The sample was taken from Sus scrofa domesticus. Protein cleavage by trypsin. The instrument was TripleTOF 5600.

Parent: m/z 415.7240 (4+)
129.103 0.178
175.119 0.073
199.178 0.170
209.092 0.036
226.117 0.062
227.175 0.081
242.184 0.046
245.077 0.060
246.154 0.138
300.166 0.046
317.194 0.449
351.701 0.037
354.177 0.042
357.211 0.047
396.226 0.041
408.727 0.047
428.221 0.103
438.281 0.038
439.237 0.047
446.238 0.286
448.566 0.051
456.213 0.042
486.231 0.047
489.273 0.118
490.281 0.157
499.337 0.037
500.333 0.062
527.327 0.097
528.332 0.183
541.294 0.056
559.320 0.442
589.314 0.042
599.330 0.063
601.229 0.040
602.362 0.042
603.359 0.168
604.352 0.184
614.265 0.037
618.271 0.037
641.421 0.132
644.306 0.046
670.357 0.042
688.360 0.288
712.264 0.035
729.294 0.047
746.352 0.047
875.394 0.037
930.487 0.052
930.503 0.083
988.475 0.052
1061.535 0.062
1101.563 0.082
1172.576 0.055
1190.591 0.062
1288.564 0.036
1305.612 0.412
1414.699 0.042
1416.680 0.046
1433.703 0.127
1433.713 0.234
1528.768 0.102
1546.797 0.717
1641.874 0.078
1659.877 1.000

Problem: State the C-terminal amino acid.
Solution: Arginine (R).

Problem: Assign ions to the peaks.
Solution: y1 at 175.119, a2 at 199.178, b2 at 227.175, LK internal at 242.184, DE internal at 245.077, y2 at 246.154, y3-NH3 at 300.166, y3 at 317.194, LKD internal at 357.211, y7++ at 408.727, y4-H2O at 428.221, y4 at 446.238, b11+++ at 448.566, y5 at 559.320, b5 at 599.330, y11-H2O++ at 644.306, y6-H2O at 670.357, y6 at 688.360, y8 at 930.503, y9 at 1061.535, b9 at 1101.563, y10-H2O at 1172.576, y10 at 1190.591, y11-NH3 at 1288.564, y11 at 1305.612, b12 at 1414.699, y12-NH3 at 1416.680, y12 at 1433.703, y13-H2O at 1528.768, y13 at 1546.797, p at 1659.877

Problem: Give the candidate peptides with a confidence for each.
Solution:
  ILKDEMNKEIEAAR, 0.99

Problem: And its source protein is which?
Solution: Outer dense fiber protein 2 (ODF2, A0A5G2QQD3), residues 568 to 581 (not unique: other genes encoding it, 4).

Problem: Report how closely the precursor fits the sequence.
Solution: The calculated m/z is 415.7238, so the error is +0.4 ppm.